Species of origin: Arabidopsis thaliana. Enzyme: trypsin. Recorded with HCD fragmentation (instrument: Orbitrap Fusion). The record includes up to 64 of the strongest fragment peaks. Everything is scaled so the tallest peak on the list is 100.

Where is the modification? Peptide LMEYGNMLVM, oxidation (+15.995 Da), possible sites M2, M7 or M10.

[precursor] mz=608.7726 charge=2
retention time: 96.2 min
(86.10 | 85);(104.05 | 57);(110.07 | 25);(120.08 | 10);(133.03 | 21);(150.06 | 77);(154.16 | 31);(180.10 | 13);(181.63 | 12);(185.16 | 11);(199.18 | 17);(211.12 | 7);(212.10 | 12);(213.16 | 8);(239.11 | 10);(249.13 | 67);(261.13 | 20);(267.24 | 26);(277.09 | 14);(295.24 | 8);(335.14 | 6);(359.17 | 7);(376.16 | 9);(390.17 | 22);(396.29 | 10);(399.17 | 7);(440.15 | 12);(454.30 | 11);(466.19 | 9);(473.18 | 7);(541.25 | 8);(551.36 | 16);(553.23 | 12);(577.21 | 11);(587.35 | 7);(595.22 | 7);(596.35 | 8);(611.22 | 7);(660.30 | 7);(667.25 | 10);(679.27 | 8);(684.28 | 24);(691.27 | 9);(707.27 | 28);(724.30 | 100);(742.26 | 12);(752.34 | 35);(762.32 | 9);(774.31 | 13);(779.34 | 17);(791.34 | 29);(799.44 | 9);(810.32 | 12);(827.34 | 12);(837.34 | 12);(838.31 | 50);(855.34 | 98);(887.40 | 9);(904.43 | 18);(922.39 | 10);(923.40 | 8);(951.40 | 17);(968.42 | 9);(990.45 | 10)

Site assignment: M2 (LM(ox)EYGNMLVM). The ions b2 at 261.13, b3 at 390.17 and b6 at 724.30 fit M2 and not M7. Judged by y1 at 150.06, b6 at 724.30 and b7 at 855.34, the fit is to M2 and not to M10.

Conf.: 0.99
Assigned peaks: 86.10 imm. L/I, 104.05 imm. M, 150.06 y1, 185.16 internal LV-CO, 213.16 internal LV, 249.13 y2, 261.13 b2, 277.09 internal M(ox)E, 335.14 internal YGN, 359.17 internal NML, 390.17 b3, 440.15 internal M(ox)EY, 553.23 b4, 660.30 b6-CH4SO, 707.27 b6-NH3, 724.30 b6, 791.34 b7-CH4SO, 827.34 a7, 837.34 b7-H2O, 838.31 b7-NH3, 855.34 b7, 904.43 b8-CH4SO, 951.40 b8-NH3, 968.42 b8